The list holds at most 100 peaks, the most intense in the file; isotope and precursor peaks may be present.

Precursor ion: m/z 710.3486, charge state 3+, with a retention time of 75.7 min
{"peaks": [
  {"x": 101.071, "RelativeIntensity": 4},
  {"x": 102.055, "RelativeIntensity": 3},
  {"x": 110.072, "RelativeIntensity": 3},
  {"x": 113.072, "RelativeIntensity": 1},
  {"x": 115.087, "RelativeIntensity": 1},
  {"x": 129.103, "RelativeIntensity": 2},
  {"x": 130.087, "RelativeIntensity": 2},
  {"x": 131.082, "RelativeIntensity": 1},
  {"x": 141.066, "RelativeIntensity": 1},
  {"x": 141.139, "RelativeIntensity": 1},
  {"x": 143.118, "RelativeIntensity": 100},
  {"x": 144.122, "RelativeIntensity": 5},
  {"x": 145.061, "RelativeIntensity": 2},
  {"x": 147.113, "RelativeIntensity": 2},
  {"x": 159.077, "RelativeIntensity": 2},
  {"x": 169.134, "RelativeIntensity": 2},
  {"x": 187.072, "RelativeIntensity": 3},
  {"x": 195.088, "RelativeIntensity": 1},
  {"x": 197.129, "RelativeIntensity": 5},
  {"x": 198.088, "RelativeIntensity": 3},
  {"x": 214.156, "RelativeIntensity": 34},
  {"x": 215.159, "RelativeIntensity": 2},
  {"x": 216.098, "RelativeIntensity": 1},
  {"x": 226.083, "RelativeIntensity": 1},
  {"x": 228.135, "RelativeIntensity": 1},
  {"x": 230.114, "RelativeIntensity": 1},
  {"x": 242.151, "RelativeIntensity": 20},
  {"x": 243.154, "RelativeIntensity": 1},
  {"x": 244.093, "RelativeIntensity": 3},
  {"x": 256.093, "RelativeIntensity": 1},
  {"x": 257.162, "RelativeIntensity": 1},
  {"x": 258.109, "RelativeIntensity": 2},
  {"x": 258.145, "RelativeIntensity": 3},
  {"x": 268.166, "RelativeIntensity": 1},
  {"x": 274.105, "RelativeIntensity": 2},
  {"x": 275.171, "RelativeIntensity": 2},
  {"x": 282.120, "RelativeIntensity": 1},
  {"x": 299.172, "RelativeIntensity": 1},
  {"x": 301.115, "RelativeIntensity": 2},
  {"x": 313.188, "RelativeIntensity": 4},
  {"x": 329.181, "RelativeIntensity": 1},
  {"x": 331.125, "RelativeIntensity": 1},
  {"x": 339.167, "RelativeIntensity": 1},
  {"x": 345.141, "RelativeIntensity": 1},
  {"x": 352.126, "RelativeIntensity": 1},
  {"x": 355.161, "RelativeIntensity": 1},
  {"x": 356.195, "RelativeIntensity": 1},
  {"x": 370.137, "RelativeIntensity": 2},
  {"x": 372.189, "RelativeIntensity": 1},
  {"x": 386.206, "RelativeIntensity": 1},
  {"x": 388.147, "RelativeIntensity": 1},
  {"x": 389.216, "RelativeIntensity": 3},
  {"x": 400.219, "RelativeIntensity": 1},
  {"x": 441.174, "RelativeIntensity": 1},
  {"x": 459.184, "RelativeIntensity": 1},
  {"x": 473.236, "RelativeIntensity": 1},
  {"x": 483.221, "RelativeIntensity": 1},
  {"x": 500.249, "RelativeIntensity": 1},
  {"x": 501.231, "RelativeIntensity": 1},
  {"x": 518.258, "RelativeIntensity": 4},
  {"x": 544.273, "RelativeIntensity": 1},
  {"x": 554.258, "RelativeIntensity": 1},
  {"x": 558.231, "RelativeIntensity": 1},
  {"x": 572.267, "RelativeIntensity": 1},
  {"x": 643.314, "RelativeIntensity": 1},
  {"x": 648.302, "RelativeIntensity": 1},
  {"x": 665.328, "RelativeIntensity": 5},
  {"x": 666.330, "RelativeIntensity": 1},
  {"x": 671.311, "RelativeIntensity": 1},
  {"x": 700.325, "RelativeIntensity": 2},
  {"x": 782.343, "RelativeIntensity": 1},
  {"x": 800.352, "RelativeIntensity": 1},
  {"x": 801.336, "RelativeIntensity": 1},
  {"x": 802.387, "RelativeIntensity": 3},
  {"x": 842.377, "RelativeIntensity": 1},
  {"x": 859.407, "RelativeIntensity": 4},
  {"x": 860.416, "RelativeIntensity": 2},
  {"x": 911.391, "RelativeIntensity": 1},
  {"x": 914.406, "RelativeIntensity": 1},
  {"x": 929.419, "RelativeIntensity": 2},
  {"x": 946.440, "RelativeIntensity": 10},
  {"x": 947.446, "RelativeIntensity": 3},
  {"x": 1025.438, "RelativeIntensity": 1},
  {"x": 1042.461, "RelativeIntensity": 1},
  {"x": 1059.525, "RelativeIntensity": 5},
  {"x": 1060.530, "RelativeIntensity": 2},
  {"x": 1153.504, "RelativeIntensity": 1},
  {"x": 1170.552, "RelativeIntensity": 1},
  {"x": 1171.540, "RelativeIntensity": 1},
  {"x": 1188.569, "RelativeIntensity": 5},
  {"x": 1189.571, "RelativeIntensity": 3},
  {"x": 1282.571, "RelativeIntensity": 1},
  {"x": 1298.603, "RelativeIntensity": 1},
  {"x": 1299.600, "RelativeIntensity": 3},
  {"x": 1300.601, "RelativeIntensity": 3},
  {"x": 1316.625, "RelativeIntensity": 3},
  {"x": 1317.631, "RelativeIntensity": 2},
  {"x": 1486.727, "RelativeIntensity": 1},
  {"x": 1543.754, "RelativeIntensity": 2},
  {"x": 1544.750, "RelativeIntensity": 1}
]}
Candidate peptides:
#1 [Carbamidomethyl]-LAASGEGGLQELSGHFENQK | likely, 75%
Observed mass: 2128.024 Da
Matched peaks: 101.071 [immonium Q], 102.055 [immonium E], 110.072 [immonium H], 129.103 [y1-H2O], 130.087 [y1-NH3], 131.082 [internal-AS-CO], 141.066 [internal-AS-H2O], 143.118 [a1], 144.122 [a1 isotope], 145.061 [internal-SG], 147.113 [y1], 159.077 [internal-AS], 187.072 [internal-GE], 195.088 [internal-GH], 198.088 [internal-ASG-H2O], 214.156 [a2], 215.159 [a2 isotope], 216.098 [internal-ASG], 226.083 [internal-EN-H2O], 228.135 [internal-GGL], 230.114 [internal-AAS], 242.151 [b2], 243.154 [b2 isotope], 244.093 [internal-EN], 256.093 [internal-SGE-H2O], 257.162 [y2-H2O], 258.109 [internal-QE], 258.145 [y2-NH3], 274.105 [internal-SGE], 275.171 [y2], 282.120 [internal-SGH], 299.172 [internal-GLQ], 301.115 [internal-GEGG], 313.188 [b3], 331.125 [internal-SGEG], 345.141 [internal-ASGE], 356.195 [internal-GGLQ], 372.189 [y3-NH3], 389.216 [y3], 400.219 [b4], 500.249 [y4-H2O], 501.231 [y4-NH3], 518.258 [y4], 648.302 [y5-NH3], 665.328 [y5], 666.330 [y5 isotope], 700.325 [b8], 802.387 [y6], 842.377 [y7-NH3], 859.407 [y7], 860.416 [y7 isotope], 929.419 [y8-NH3], 946.440 [y8], 947.446 [y8 isotope], 1059.525 [y9], 1060.530 [y9 isotope], 1170.552 [y10-H2O], 1171.540 [y10-NH3], 1188.569 [y10], 1189.571 [y10 isotope], 1299.600 [y11-NH3], 1300.601 [y11-NH3 isotope], 1316.625 [y11], 1317.631 [y11 isotope], 1486.727 [y13], 1543.754 [y14], 1544.750 [y14 isotope]

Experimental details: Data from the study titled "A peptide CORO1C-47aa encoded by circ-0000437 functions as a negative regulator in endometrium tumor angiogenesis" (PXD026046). This sample is of Homo sapiens origin. Conditions of this sample: strain: Ishikawa; material: cells; treatment: anti-HA immunoprecipitation. Proteins were subjected to digestion with trypsin. Mass spectrometer: LTQ Orbitrap Elite. Fragmentation method: HCD.